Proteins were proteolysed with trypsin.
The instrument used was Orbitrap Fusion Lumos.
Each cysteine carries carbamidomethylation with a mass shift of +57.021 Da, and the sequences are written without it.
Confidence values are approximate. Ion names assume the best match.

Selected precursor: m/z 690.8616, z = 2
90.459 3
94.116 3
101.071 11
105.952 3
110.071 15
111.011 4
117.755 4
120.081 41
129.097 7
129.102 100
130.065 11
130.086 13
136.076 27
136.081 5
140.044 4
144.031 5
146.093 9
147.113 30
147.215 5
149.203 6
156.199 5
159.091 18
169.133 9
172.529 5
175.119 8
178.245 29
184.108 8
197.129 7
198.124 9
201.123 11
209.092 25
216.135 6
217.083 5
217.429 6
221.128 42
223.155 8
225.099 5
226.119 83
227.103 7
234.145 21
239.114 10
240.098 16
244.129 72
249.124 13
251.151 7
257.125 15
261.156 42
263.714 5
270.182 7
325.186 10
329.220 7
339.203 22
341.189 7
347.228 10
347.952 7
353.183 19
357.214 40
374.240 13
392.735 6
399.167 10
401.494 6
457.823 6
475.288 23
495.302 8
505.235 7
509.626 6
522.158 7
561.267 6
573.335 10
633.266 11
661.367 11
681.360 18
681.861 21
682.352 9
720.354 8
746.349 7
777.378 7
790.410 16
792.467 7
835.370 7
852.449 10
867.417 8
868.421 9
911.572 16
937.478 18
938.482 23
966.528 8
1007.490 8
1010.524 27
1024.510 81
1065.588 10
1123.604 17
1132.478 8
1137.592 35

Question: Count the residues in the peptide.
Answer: 11 residues in total.

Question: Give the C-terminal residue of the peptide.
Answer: K = lysine.

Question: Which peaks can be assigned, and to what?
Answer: 120.081 -> immonium F | 129.102 -> y1-H2O+ | 130.086 -> y1-NH3+ | 147.113 -> y1+ | 159.091 -> immonium W | 201.123 -> int(IS) | 216.135 -> a2+ | 226.119 -> b2-H2O+ | 227.103 -> b2-NH3+ | 244.129 -> b2+ | 261.156 -> y2+ | 329.220 -> a3+ | 339.203 -> b3-H2O+ | 357.214 -> b3+ | 374.240 -> y3+ | 475.288 -> y4+ | 661.367 -> y5+ | 681.861 -> precursor-H2O++ | 682.352 -> precursor-NH3++ | 720.354 -> b6+ | 790.410 -> y6+ | 937.478 -> y7+ | 1007.490 -> b8+ | 1024.510 -> y8+ | 1137.592 -> y9+

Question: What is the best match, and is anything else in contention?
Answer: DKISFEWTINK - almost certain, 99%

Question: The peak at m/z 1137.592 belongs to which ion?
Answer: The peak at m/z 1137.592 is y9+: the last 9 residues (ISFEWTINK), charge 1+.

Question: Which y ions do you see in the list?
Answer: y1, y2, y3, y4, y5, y6, y7, y8 and y9.